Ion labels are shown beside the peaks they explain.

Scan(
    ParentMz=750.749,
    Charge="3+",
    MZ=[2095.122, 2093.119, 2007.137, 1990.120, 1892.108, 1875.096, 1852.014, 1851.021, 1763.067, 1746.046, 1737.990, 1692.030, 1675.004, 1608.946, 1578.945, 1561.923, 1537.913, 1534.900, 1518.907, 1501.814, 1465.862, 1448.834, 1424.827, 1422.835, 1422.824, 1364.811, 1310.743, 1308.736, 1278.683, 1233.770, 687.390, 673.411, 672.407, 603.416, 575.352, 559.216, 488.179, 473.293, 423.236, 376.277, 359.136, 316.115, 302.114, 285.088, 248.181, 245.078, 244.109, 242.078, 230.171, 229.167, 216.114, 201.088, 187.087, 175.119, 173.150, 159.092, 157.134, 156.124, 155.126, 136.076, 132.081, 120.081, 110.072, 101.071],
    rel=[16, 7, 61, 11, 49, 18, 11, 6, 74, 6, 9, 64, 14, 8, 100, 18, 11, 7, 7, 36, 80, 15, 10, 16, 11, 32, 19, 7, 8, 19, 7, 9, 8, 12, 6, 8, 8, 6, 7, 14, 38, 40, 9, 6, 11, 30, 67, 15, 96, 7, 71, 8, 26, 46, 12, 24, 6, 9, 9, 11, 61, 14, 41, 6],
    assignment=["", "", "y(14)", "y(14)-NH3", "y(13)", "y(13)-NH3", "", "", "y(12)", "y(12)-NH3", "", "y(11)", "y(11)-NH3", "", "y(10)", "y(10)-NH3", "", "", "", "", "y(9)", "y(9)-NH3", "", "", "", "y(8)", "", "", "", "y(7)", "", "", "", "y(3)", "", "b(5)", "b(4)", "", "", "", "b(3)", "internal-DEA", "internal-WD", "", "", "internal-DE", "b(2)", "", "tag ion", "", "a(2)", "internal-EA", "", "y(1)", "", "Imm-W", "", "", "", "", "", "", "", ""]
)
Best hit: GWDEALLTMSK[TMT6plex]GEK[TMT6plex]AR (99%)
Modifications: a TMT 6/10/11-plex tag on K11 and a TMT 6/10/11-plex tag on K14 | Formula: C93[13C]8H166N24[15N]2O29S | Monoisotopic mass: 2249.2244 Da | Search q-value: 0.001 | Source protein: Peptidyl-prolyl cis-trans isomerase FKBP3 (FKBP3, Q00688) | Protein positions: 174-189 | Taxon: Homo sapiens | Observed mass: 2249.225 Da | Residues whose order the peaks leave open: G1-W2, S10-E13, K14-A15

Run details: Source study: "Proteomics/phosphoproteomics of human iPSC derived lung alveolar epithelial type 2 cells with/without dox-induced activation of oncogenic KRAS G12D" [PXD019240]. Organism(s): Homo sapiens. Sample conditions: strain: iPSC line with NKX2-1 GFP and SFTPC tdTomato reporters; material: iPSC-derived alveolar epithelial type 2 cells; genotype: doxycycline-inducible KRAS G12D in AAVS1; extract: whole proteome; tmt mix: doxycycline vs vehicle. The peptides result from digestion with trypsin. Mass spectrometer used: Q Exactive HF-X. The peak lists were processed by MaxQuant, which moves fragments of known charge to their 1+ m/z.